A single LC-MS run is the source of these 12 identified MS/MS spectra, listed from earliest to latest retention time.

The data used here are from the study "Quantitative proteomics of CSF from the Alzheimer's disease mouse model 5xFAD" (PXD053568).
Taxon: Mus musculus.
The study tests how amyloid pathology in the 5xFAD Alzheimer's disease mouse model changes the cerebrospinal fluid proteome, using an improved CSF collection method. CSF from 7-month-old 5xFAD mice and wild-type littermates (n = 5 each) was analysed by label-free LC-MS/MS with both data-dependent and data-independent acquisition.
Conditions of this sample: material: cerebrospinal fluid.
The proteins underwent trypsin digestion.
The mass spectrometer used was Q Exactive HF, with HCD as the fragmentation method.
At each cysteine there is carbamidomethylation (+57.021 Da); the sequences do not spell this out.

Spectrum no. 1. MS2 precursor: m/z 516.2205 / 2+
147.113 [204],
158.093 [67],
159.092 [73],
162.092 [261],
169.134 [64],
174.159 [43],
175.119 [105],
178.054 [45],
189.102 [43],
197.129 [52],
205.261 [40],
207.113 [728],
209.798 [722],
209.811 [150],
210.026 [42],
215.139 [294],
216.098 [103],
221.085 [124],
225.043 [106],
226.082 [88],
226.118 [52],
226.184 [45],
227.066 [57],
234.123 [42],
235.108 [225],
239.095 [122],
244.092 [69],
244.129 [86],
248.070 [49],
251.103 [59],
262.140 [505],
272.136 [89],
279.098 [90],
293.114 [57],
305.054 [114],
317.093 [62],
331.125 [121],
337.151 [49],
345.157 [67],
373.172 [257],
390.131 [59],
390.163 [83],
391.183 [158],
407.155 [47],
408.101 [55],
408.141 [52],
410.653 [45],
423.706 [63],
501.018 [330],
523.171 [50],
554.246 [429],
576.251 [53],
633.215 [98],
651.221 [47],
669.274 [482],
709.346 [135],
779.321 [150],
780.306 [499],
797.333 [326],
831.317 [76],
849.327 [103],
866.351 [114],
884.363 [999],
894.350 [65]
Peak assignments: y1 +K at 147.113, y2 +D at 262.140, y3 +E at 391.183, y4 +Y at 554.246, y5 +D at 669.274, y6 +Q at 797.333, y7 +S at 884.363, b2 +FS at 235.108, y2-H2O at 244.129, y3-H2O at 373.172, y6-H2O at 779.321, y6-NH3 at 780.306, y6-H2O^2 at 390.163, y7-H2O at 866.351, b3-H2O at 345.157, a2 at 207.113, internal SQ at 216.098, internal QD at 244.092, internal DY-CO at 251.103, internal DY at 279.098, internal YE at 293.114, internal SQD at 331.125, internal DYE-H2O at 390.131, internal QDY at 407.155, internal DYE at 408.141, internal DYED at 523.171
Interpretation: FSQDYEDK
ID confidence: firm, 99%
PTMs: none
Molecular formula: C45H62N10O18
Theoretical neutral mass: 1030.4244 Da
Mass error: +2.0 ppm
Observed mass: 1030.426 Da

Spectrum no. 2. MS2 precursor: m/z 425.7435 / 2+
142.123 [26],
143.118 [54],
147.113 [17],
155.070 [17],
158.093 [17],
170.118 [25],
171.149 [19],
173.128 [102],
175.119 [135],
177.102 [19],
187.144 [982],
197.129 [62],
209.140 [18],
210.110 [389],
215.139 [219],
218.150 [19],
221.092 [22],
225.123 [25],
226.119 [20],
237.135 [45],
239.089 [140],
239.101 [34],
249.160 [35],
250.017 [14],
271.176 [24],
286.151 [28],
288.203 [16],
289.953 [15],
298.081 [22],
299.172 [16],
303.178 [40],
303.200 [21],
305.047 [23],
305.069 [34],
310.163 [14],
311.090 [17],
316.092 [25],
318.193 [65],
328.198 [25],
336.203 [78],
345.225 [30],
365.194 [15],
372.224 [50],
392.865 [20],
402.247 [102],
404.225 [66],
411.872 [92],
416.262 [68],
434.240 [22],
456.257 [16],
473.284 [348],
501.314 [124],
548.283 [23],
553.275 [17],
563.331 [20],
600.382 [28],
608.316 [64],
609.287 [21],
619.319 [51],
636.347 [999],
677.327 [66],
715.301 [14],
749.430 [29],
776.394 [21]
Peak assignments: y1 +R at 175.119, y2 +L at 288.203, y3 +G at 345.225, y4 +A at 416.262, y5 +G at 473.284, y6 +Y at 636.347, y7 +L at 749.430, b2 +TL at 215.139, y1-NH3 at 158.093, y2-NH3 at 271.176, y3-NH3 at 328.198, y5-NH3 at 456.257, y6-NH3 at 619.319, y6-NH3^2 at 310.163, b2-H2O at 197.129, a2 at 187.144, internal YG at 221.092, internal GAGL at 299.172
Interpretation: TLYGAGLR
ID confidence: firm, 99%
PTMs: none
Molecular formula: C38H63N11O11
Theoretical neutral mass: 849.4709 Da
Mass error: +1.9 ppm
Observed mass: 849.472 Da

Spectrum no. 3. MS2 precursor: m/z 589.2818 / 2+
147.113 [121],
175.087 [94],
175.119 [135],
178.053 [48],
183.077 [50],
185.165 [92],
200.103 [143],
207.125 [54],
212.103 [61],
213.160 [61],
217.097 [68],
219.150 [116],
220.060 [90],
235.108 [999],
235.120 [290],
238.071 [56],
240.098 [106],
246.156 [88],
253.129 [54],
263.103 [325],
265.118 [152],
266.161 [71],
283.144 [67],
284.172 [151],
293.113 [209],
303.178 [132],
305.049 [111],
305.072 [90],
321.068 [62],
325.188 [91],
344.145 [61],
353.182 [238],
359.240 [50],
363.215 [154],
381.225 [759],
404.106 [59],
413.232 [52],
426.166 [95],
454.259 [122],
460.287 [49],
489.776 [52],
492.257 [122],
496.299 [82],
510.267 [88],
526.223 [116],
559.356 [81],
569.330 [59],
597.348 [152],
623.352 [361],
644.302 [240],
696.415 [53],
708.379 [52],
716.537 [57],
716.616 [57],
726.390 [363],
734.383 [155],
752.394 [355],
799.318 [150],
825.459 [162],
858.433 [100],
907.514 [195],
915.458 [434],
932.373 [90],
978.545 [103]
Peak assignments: y1 +K at 147.113, y2 +H at 284.172, y3 +P at 381.225, y4 +E at 510.267, y5 +L at 623.352, y6 +E at 752.394, y7 +Y at 915.458, b2 +DF at 263.103, b3 +Y at 426.166, y2-H2O at 266.161, y3-H2O at 363.215, y4-H2O at 492.257, y6-H2O at 734.383, a2 at 235.108, internal PH-CO at 207.125, internal PH at 235.120, internal YE-CO at 265.118, internal YE at 293.113
Interpretation: DFYELEPHK
ID confidence: firm, 99%
PTMs: none
Molecular formula: C55H76N12O17
Theoretical neutral mass: 1176.5451 Da
Mass error: +3.3 ppm
Observed mass: 1176.549 Da

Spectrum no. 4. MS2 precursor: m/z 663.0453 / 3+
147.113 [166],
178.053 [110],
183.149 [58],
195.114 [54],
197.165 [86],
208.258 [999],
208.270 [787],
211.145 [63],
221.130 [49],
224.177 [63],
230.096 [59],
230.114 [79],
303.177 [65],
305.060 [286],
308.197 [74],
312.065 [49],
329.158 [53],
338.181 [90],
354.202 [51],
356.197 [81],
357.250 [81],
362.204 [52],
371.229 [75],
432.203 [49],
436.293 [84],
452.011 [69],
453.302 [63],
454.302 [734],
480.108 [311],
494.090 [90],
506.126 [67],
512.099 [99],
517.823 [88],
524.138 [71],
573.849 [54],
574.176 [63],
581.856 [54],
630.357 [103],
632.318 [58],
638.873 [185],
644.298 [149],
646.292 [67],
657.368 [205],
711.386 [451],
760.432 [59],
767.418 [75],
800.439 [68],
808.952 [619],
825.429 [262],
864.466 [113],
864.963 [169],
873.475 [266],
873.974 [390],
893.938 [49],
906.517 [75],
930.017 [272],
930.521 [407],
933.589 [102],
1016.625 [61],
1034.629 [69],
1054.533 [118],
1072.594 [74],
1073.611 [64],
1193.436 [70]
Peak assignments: y1 +K at 147.113, y3 +PL at 357.250, y4 +P at 454.302, y6 +PC at 711.386, y6^2 at 356.197, y7 +N at 825.429, y9 +TQ at 1054.533, y13^2 at 760.432, y14^2 +P at 808.952, y15^2 +E at 873.475, y16^2 +I at 930.017, b3 +KIE at 371.229, b8 at 933.589, b9 +T at 1034.629, b9^2 at 517.823, b10^2 +Q at 581.856, b11^2 +N at 638.873, b13^2 +PC at 767.418, b15^2 +PP at 864.466, y4-H2O at 436.293, y14-NH3^2 at 800.439, y15-NH3^2 at 864.963, b2-H2O at 224.177, b3-NH3 at 354.202, b9-H2O at 1016.625, b11-NH3^2 at 630.357, prec-NH3^3 at 657.368, internal PI-CO at 183.149, internal PP at 195.114, internal PI at 211.145, internal TQ at 230.114, internal PPL at 308.197, y15^2 13C at 873.974, y16^2 13C at 930.521
Interpretation: KIEPRVPITQNPCPPLK
ID confidence: firm, 99%
PTMs: only the fixed ones
Molecular formula: C89H151N25O24S
Theoretical neutral mass: 1986.1085 Da
Mass error: +2.8 ppm
Observed mass: 1986.114 Da

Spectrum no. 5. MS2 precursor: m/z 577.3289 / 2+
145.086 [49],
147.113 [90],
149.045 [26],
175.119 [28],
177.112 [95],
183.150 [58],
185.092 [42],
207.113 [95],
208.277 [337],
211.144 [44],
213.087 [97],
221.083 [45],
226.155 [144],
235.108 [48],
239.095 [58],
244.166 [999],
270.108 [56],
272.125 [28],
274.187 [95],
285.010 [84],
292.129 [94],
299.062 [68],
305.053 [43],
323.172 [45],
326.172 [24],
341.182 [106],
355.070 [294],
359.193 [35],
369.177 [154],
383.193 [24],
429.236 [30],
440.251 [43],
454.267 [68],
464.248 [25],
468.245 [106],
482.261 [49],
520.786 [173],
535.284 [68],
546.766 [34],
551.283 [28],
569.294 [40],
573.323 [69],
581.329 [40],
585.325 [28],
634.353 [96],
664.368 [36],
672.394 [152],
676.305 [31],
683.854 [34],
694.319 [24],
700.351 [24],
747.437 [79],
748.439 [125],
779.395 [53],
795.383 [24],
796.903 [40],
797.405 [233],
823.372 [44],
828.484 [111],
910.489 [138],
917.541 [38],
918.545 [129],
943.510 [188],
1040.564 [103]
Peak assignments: y1 +K at 147.113, y2 +P at 244.166, y3 +D at 359.193, y5 +TL at 573.323, y6 +V at 672.394, y8 +GV at 828.484, y9 +D at 943.510, y10 +P at 1040.564, y10^2 at 520.786, b2 +IP at 211.144, b3 +D at 326.172, b4 +G at 383.193, b5 +V at 482.261, b6 +V at 581.329, b9 +TLD at 910.489, y2-H2O at 226.155, y3-H2O at 341.182, y4-H2O at 454.267, b5-H2O at 464.248, b7-H2O at 664.368, a2 at 183.150, internal PD-CO at 185.092, internal PD at 213.087, internal PDG at 270.108, internal DGV at 272.125, internal PDGV at 369.177, internal VTLD at 429.236, internal PDGVV at 468.245, internal PDGVVT at 569.294
Interpretation: IPDGVVTLDPK
ID confidence: firm, 99%
PTMs: none
Molecular formula: C52H88N12O17
Theoretical neutral mass: 1152.6390 Da
Mass error: +3.6 ppm
Observed mass: 1152.643 Da

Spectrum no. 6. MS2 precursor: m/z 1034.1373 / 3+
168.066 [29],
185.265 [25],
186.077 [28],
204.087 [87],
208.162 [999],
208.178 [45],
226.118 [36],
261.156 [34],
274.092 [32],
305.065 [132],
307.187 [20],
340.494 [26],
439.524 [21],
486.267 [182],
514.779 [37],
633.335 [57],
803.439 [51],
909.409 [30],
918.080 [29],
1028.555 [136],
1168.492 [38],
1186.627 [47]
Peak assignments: y3 +GGK at 261.156, y5 +PQ at 486.267, y6 +F at 633.335, y8 +GL at 803.439, y10 +PQ at 1028.555, y10^2 at 514.779, y12 +GT at 1186.627, b8 at 909.409
Interpretation: GELEHSQQEEDGEEAM[Oxidation]VGTPQGLFPQGGK
ID confidence: good, 90%
PTMs: oxidation on M16
Molecular formula: C129H198N36O51S
Theoretical neutral mass: 3099.3727 Da
Mass error: +5.6 ppm
Observed mass: 3099.390 Da

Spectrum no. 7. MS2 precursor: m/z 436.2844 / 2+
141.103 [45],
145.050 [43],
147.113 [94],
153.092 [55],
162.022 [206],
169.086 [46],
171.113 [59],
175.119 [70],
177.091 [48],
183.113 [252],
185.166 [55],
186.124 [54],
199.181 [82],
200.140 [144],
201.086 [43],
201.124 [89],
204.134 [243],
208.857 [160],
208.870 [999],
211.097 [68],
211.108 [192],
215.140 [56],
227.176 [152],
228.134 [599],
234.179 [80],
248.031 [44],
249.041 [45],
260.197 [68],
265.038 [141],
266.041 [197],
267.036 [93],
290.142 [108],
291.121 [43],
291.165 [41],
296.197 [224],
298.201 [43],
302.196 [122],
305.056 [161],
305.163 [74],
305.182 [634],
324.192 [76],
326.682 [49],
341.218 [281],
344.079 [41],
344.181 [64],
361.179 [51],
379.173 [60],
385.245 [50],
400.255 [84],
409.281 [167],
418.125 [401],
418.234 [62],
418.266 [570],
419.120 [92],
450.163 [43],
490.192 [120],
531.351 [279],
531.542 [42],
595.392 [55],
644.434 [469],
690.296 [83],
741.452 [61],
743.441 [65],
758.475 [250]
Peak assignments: y1 +K at 147.113, y2 +G at 204.134, y3 +T at 305.182, y4 +I at 418.266, y5 +L at 531.351, y6 +L at 644.434, y7 +N at 758.475, b2 +LN at 228.134, b3 +L at 341.218, y2-H2O at 186.124, y4-H2O at 400.255, y4-NH3^2 at 201.124, y7-NH3 at 741.452, b2-NH3 at 211.108, b3-NH3 at 324.192, a2 at 200.140, internal LL-CO at 199.181, internal IT at 215.140, internal LL at 227.176, internal LITG at 385.245
Interpretation: LNLLITGK
ID confidence: firm, 99%
PTMs: none
Molecular formula: C40H74N10O11
Theoretical neutral mass: 870.5539 Da
Mass error: +0.5 ppm
Observed mass: 870.554 Da

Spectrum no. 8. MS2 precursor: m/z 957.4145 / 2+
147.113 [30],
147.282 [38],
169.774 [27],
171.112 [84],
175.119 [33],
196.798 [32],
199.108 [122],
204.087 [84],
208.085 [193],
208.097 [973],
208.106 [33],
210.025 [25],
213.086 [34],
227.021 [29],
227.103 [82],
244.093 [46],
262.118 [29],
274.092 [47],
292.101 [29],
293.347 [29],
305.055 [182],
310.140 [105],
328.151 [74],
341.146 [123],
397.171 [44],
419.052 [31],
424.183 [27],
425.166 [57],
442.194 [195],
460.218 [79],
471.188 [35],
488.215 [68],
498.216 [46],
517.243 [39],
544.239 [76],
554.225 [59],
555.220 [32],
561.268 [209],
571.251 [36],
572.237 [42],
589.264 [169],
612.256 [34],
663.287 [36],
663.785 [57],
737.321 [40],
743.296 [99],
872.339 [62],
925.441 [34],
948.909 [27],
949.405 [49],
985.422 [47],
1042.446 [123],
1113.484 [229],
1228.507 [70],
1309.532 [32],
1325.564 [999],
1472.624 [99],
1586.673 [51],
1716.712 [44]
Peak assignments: y1 +R at 175.119, y3 +YC at 498.216, y4 +N at 612.256, y5 +M at 743.296, y6 +E at 872.339, y7 +L at 985.422, y8 +G at 1042.446, y9 +A at 1113.484, y10 +D at 1228.507, y11 +P at 1325.564, y11^2 at 663.287, y12 +F at 1472.624, y13 +N at 1586.673, b2 +TP at 199.108, b3 +E at 328.151, b4 +N at 442.194, b5 +F at 589.264, b3-H2O at 310.140, b4-H2O at 424.183, b4-NH3 at 425.166, b5-H2O at 571.251, b5-NH3 at 572.237, a2 at 171.112, a5 at 561.268, internal PD at 213.086, internal PE at 227.103, internal EN at 244.093, internal NF at 262.118, internal PEN at 341.146, internal PENF at 488.215, y11^2 13C at 663.785
Interpretation: TPENFPDAGLEMNYCR
ID confidence: firm, 99%
PTMs: only the fixed ones
Molecular formula: C81H120N22O28S2
Theoretical neutral mass: 1912.8084 Da
Mass error: +3.2 ppm
Observed mass: 1912.814 Da

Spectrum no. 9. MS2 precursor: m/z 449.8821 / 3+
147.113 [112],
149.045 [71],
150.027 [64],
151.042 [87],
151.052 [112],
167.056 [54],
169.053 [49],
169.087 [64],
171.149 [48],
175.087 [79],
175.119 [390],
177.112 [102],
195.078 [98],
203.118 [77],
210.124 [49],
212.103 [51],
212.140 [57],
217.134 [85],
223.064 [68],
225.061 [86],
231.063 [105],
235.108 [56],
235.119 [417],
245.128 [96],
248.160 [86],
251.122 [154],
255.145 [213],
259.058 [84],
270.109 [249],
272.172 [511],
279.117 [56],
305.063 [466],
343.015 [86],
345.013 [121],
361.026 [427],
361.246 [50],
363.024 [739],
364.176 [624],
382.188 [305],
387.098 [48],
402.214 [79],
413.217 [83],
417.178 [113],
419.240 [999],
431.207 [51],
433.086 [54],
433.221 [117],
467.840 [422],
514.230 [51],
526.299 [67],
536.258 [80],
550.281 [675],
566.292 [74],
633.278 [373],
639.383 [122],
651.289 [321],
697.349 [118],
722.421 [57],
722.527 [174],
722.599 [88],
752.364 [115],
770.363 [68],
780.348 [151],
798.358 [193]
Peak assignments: y1 +R at 175.119, y2 +P at 272.172, y3 +F at 419.240, y3^2 at 210.124, y4 +M at 550.281, y5 +F at 697.349, b2 +HP at 235.119, b3 +F at 382.188, b5 +PG at 536.258, b6 +D at 651.289, b7 +F at 798.358, y2-NH3 at 255.145, y3-NH3 at 402.214, b3-H2O at 364.176, b6-H2O at 633.278, b7-H2O at 780.348, a7 at 770.363, internal PF-CO at 217.134, internal PF at 245.128, internal FM-CO at 251.122, internal PGD at 270.109, internal FM at 279.117, internal FPGD at 417.178, internal PFPGD at 514.230
Interpretation: HPFPGDFMFPR
ID confidence: firm, 99%
PTMs: none
Molecular formula: C65H86N16O14S
Theoretical neutral mass: 1346.6230 Da
Mass error: +1.1 ppm
Observed mass: 1346.624 Da

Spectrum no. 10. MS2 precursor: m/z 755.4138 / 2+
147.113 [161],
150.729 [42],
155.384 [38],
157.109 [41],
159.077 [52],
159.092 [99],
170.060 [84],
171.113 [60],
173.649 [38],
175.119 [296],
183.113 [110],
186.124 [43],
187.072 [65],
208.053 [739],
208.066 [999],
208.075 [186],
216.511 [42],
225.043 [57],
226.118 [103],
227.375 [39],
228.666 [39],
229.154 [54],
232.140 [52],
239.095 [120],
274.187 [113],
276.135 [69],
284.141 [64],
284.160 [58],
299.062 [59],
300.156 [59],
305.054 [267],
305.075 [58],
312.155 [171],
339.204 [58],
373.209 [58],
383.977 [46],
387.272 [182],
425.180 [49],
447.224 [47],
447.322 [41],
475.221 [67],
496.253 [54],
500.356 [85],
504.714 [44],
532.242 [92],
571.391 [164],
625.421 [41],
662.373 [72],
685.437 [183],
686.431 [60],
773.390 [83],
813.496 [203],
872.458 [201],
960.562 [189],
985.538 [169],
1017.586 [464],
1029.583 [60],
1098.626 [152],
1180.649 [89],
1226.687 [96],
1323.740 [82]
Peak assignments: y1 +R at 175.119, y6 at 773.390, y7 +V at 872.458, y8 +I at 985.538, y9 +L at 1098.626, y10 +Q at 1226.687, y11 +P at 1323.740, y11^2 at 662.373, b2 +WP at 284.141, y1-H2O at 157.109, imm(W) at 159.092
Interpretation: WPQLIVQQNLDR
ID confidence: firm, 99%
PTMs: none
Molecular formula: C68H108N20O19
Theoretical neutral mass: 1508.8100 Da
Mass error: +2.0 ppm
Observed mass: 1508.813 Da

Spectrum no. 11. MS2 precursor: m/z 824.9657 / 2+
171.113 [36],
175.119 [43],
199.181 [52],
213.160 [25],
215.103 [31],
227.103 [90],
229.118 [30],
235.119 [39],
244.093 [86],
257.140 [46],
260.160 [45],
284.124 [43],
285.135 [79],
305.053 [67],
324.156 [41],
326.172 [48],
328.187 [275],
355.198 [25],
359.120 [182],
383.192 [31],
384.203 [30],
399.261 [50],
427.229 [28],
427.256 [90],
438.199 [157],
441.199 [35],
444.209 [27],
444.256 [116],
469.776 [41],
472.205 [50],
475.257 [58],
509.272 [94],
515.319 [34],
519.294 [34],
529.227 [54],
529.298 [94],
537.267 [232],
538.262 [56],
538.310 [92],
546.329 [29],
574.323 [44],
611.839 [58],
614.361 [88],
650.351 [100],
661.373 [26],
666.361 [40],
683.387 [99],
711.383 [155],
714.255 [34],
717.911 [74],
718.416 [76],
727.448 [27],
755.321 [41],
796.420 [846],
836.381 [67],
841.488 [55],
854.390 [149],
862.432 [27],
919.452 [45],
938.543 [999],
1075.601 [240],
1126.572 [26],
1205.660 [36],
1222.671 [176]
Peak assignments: y1 +R at 175.119, y4 +PAT at 444.256, y6 +GL at 614.361, y7 +I at 727.448, y8 +N at 841.488, y9 +P at 938.543, y9^2 at 469.776, y10 +H at 1075.601, y11 +F at 1222.671, y11^2 at 611.839, y12^2 +V at 661.373, y13^2 +L at 717.911, b2 +VD at 215.103, b3 +L at 328.187, b4 +V at 427.256, b5 +F at 574.323, b6 +H at 711.383, b11 at 1205.660, y4-NH3 at 427.229, y10-H2O^2 at 529.298, a4 at 399.261, a5 at 546.329, a6 at 683.387, internal IG at 171.113, internal LV at 213.160, internal DL at 229.118, internal HP at 235.119, internal FH-CO at 257.140, internal FH at 285.135, internal VFH at 384.203, internal DLVF at 475.257, y13^2 13C at 718.416
Interpretation: VDLVFHPNIGLPATR
ID confidence: firm, 99%
PTMs: none
Molecular formula: C76H121N21O20
Theoretical neutral mass: 1647.9097 Da
Mass error: +4.3 ppm
Observed mass: 1647.917 Da

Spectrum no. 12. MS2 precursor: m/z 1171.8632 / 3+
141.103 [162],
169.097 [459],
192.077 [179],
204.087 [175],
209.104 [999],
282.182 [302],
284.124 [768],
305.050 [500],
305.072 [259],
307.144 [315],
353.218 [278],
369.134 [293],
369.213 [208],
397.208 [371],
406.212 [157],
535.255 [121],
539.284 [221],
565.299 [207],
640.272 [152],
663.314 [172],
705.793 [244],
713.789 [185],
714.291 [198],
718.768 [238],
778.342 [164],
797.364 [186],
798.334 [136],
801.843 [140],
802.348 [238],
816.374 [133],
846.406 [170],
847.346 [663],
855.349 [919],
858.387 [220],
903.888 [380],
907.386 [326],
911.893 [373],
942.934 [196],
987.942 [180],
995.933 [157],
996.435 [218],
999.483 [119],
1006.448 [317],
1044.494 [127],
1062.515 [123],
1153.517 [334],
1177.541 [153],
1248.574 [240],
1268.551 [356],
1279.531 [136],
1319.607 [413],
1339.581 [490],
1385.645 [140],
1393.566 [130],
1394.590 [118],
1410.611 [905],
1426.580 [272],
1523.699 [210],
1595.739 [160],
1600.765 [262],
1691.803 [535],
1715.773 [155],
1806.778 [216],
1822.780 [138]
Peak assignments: y2 +CK at 307.144, y3 +V at 406.212, y4 +E at 535.255, y5 +Q at 663.314, y6 +D at 778.342, y7 +E at 907.386, y8 +V at 1006.448, y9 +F at 1153.517, y10 +D at 1268.551, y11 +A at 1339.581, y12 +A at 1410.611, y13 +I at 1523.699, y15 +PA at 1691.803, y15^2 at 846.406, y19^2 at 1044.494, b2 +AH at 209.104, b3 +C at 369.134, b7 at 797.364, b11 at 1279.531, b11^2 at 640.272, b12 +M[Oxidation] at 1426.580, b12^2 at 713.789, b15^2 +PAD at 855.349, b16 +L at 1822.780, b16^2 at 911.893, b18^2 +PA at 995.933, internal PA-CO at 141.103, internal PA at 169.097, internal LPA at 282.182, internal PAD at 284.124, internal PAIA at 353.218, internal PADL at 397.208, internal PAIAAD at 539.284, internal PADLPA at 565.299, b12^2 13C at 714.291, b18^2 13C at 996.435
Interpretation: AHCLSEVEHDTM[Oxidation]PADLPAIAADFVEDQEVCK
ID confidence: firm, 99%
PTMs: oxidation on M12
Molecular formula: C148H229N39O54S3
Theoretical neutral mass: 3512.5534 Da
Mass error: +4.1 ppm
Observed mass: 3512.568 Da